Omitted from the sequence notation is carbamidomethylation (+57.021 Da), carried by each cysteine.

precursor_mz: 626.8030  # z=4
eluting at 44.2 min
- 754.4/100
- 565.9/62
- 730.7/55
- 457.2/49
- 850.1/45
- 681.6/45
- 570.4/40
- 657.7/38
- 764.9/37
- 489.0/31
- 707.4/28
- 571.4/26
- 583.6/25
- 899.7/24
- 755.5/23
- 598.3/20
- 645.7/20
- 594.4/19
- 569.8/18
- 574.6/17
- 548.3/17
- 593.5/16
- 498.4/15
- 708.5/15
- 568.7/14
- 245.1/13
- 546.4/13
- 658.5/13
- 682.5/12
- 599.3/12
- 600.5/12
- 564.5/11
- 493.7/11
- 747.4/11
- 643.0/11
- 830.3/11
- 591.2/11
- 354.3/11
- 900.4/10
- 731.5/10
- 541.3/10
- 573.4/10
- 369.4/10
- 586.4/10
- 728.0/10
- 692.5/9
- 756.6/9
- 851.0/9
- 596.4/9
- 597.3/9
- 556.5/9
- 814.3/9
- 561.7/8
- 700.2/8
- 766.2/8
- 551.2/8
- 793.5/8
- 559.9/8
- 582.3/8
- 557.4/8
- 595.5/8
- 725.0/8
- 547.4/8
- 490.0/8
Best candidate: DEAFAHLNREDDDVAVHIANPR
Conf.: 99%
Modifications: none
Molecular formula: C106H162N34O37
Mass error: -0.4 ppm
Explained intensity: 44%
Bond coverage: 10 of 21
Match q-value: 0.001
Source protein: phenylalanine--tRNA ligase (TCDM_04472, V5DHA5)
Residues: 434-455
Species: Trypanosoma cruzi
Measured neutral mass: 2503.183 Da
Order not shown by the fragments: D1-E2, H6-D13, A19-R22
Fragment annotation:
ion	m/z
b2	245.1
y4	457.2
y9^2	489.0
y5	570.4
y17^3	657.7
y18^3	681.6
y6 or b12^2	707.4
y19^3	730.7
y20^3	754.4
b13^2	764.9
b14^2	814.3
b15^2	850.1
b16^2	899.7

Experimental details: Derived from Trypanosoma cruzi Dm28c. Recorded for this sample: strain: Dm28c; genotype: wild type. The protease here was trypsin. What were the spectra measured on? LTQ Orbitrap XL ETD. Low-resolution MS/MS; allow 0.5 m/z on fragment masses.